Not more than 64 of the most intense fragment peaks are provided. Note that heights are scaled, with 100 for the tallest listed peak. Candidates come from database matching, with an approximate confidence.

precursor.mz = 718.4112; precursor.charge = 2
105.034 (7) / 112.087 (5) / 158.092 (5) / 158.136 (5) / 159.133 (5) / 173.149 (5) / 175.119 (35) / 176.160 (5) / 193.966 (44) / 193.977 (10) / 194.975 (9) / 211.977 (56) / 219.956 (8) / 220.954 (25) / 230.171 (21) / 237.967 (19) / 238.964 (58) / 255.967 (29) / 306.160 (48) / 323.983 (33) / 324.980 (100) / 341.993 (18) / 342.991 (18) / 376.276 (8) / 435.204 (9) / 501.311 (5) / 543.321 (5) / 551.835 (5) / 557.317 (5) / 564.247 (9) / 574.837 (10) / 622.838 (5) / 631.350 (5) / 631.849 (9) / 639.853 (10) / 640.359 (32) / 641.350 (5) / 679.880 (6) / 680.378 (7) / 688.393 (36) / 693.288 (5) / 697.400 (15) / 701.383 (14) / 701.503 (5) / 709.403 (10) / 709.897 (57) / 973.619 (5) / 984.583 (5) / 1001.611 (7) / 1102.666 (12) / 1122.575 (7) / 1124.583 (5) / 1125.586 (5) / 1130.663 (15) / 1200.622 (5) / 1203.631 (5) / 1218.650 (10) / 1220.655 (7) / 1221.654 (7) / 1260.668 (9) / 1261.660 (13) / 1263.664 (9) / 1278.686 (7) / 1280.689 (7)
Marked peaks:
y1 +R: 175.119
y2 +M: 306.160
y3 +E: 435.204
y4 +E: 564.247
y5 +E: 693.288
b4: 1001.611
b4++: 501.311
b5 +E: 1130.663
b6++ +M: 631.350
y1-NH3: 158.092
b4-NH3: 984.583
b5-NH3++: 557.317
b6-NH3++: 622.838
a4: 973.619
a5: 1102.666
precursor-H2O++: 709.403
precursor-NH3++: 709.897
imm R-NH3: 112.087
cleaved tag: 230.171
Peptide call: [+229.1629]-K[+229.1629]REEEMR
Confidence in the match: secure
Chemical formula: C54[13C]8H108N16[15N]2O18S | Intensity explained: 27% | Cleavages seen: 5 of 6 | Protein: Transmembrane emp24 domain-containing protein 10 (Tmed10, Q9D1D4) | Location: 170-176 | Protein's organism: Mus musculus | Neutral mass: 1434.808 Da

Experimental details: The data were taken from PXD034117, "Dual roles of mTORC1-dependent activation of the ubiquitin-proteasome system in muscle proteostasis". The sample material stems from Mus musculus. Recorded for this sample: material: skeletal muscle. Protease used: trypsin. The data come from Q Exactive HF.